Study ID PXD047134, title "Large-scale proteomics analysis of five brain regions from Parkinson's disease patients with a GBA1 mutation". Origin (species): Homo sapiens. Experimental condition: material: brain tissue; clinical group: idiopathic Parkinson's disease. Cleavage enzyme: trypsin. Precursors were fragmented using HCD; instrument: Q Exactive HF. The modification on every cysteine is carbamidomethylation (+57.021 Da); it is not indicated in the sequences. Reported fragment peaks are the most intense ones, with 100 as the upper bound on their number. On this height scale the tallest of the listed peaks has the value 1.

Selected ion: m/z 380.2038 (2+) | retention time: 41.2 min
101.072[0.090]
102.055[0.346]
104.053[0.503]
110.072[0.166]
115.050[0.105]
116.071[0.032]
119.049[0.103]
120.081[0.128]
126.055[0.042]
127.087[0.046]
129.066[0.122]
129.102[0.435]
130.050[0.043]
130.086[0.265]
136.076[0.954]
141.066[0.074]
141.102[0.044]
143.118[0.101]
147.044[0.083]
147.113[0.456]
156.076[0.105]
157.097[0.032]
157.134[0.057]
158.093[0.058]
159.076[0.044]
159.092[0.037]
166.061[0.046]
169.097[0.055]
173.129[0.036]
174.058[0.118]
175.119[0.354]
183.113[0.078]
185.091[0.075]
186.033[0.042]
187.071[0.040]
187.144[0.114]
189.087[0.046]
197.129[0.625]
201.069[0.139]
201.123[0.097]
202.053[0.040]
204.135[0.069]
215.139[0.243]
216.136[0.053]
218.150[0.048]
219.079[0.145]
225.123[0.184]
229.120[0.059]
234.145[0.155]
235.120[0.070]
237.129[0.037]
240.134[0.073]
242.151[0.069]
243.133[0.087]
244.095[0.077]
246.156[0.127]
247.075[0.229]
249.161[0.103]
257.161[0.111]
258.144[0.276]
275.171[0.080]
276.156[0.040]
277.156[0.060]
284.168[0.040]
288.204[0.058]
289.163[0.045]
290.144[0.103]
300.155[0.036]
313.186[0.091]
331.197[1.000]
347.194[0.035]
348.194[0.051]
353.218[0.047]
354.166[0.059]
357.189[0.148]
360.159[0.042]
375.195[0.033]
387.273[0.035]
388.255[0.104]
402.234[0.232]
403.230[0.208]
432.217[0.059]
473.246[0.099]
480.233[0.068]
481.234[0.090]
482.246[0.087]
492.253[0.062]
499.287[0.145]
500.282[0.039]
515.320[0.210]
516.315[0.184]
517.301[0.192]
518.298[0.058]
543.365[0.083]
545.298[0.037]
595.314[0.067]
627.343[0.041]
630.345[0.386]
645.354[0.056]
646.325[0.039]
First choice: GGELLDR (confidence 0.90)
Modified residues: none; Chemical formula: C31H54N10O12; Monoisotopic mass: 758.3923 Da; Precursor error: +1.0 ppm; Bond coverage: 5 of 6; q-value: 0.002; Neutral mass: 758.393 Da; Order taken from the database: none
Fragment matches: 175.119 is y1, 290.144 is y2, 403.230 is y3, 516.315 is y4, 645.354 is y5, 115.050 is b2, 244.095 is b3, 158.093 is y1-NH3, 499.287 is y4-NH3, 627.343 is y5-H2O, 102.055 is imm(E)